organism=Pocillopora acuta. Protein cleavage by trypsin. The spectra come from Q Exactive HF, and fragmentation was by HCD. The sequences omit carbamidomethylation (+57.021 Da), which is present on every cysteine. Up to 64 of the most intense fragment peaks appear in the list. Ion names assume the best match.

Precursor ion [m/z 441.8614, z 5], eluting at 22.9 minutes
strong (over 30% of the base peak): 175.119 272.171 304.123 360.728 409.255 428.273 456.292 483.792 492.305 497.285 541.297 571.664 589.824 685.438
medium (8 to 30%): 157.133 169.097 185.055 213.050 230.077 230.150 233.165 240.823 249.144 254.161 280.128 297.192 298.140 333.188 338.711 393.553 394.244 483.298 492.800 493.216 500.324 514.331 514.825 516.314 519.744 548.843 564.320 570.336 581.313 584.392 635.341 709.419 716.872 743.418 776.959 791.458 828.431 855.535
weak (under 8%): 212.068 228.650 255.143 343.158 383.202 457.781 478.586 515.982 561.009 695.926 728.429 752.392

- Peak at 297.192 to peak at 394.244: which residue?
  The separation is 97.052, consistent with proline (P) at residue mass 97.053.

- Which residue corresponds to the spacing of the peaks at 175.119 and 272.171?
  The separation is 97.052, consistent with proline (P) at residue mass 97.053.

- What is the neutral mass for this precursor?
  The value is 2204.271 Da, the product of (m/z − 1.00728) and 5.

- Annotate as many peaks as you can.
  175.119 y1; 272.171 y2; 497.285 y4; 249.144 y4^2; 828.431 y7; 541.297 y9^2; 589.824 y10^2; 393.553 y10^3; 743.418 y13^2; 571.664 y15^3; 297.192 b3; 394.244 b4; 360.728 b7^2; 240.823 b7^3; 409.255 b8^2; 457.781 b9^2; 492.305 b14^3; 515.982 b15^3; 570.336 b16^3; 254.161 y2-H2O; 255.143 y2-NH3; 383.202 y3-NH3; 581.313 y10-NH3^2; 169.097 internal-PA; 516.314 b15^3 iso1

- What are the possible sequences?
  1. KPAPVARPPLPPRPAYPQPR, almost certain, 99%

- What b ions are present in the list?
  b3, b4, b7, b8, b9, b14, b15 and b16.

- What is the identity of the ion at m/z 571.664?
  m/z 571.664 is y15^3: the last 15 residues (ARPPLPPRPAYPQPR), charge 3+.

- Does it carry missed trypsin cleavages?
  None.

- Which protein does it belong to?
  Uncharacterized protein (pdam_00008445, A0A3M6TVW9, Pocillopora damicornis), residues 205 to 224; it is shared, with other genes numbering 1.